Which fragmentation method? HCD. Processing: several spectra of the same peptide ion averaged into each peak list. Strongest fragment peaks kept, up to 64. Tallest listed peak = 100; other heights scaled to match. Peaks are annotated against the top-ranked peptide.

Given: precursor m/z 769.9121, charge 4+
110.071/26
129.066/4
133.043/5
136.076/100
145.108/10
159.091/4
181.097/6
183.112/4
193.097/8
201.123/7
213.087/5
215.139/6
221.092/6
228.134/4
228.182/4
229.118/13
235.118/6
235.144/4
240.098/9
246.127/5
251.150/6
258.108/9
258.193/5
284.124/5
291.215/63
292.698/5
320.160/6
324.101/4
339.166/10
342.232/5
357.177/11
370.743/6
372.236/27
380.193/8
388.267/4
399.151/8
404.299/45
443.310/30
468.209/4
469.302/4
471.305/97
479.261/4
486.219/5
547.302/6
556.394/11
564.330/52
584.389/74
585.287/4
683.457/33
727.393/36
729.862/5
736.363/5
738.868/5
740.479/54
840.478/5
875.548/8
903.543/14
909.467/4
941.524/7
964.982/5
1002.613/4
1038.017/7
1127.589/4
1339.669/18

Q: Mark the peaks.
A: 291.215: y1 +K(+144.10) | 404.299: y2 +L | 564.330: y3 +C(+57.02) | 727.393: y4 +Y | 840.478: y5 +L | 941.524: y6 +T | 1127.589: y8 +AD | 1339.669: y10 +PD | 738.868: y11^2+ +H | 909.467: y14^2+ +VEI | 1038.017: y16^2+ +EQ | 258.193: b1 +(+144.10)-L | 372.236: b2 +N | 471.305: b3 +V | 584.389: b4 +L | 683.457: b5 +V | 740.479: b6 +G | 903.543: b7 +Y | 1002.613: b8 +V | 547.302: y3-NH3 | 729.862: y11-H2O^2+ | 964.982: y15-NH3^2+ | 443.310: a3 | 556.394: a4 | 875.548: a7 | 193.097: internal GY-CO | 201.123: internal VE-CO | 213.087: internal PD | 215.139: internal TL | 221.092: internal GY | 228.134: internal QV | 229.118: internal VE | 235.118: internal HP | 240.098: internal EQ-H2O | 251.150: internal IH | 258.108: internal EQ | 284.124: internal PDA | 320.160: internal VGY | 324.101: internal YC(+57.02) | 339.166: internal VEQ-H2O | 357.177: internal VEQ | 380.193: internal EIH | 399.151: internal PDAD | 479.261: internal VEIH | 486.219: internal EQVE | 110.071: H immonium | 133.043: C(cam) immonium | 136.076: Y immonium | 145.108: tag ion

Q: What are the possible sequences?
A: (+144.10)-LNVLVGYVEQVEIHPDADTLYC(+57.02)LK(+144.10)
Confidence in the match: firm

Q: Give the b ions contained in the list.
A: b1, b2, b3, b4, b5, b6, b7 and b8.

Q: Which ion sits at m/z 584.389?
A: m/z 584.389 = b4; the first 4 residues (LNVL), charge 1+.

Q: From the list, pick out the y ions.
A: y1, y2, y3, y4, y5, y6, y8, y10, y11, y14 and y16.